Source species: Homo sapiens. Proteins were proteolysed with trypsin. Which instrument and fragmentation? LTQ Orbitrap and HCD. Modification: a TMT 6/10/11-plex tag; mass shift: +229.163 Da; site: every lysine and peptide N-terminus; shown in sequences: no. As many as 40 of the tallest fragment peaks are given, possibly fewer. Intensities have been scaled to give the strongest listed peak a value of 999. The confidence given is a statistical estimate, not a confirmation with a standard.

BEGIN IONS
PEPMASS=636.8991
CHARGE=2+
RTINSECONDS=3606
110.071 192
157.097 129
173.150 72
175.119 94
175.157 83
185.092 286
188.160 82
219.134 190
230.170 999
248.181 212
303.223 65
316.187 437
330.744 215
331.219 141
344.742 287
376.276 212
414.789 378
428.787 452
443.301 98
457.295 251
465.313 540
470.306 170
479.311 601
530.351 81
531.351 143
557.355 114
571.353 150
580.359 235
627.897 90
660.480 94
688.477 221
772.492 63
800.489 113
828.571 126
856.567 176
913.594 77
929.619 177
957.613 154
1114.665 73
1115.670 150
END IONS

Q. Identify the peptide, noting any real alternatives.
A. TKPATPSL [very high]

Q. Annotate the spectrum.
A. 219.134 -> y2 | 316.187 -> y3 | 331.219 -> b1 | 688.477 -> b2 | 856.567 -> b4 | 428.787 -> b4 2+ | 957.613 -> b5 | 479.311 -> b5 2+ | 571.353 -> b7 2+ | 470.306 -> b5-H2O 2+ | 303.223 -> a1 | 660.480 -> a2 | 828.571 -> a4 | 929.619 -> a5 | 627.897 -> precursor-H2O 2+ | 230.170 -> cleaved tag

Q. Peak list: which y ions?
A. y2 and y3.

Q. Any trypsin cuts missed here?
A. No.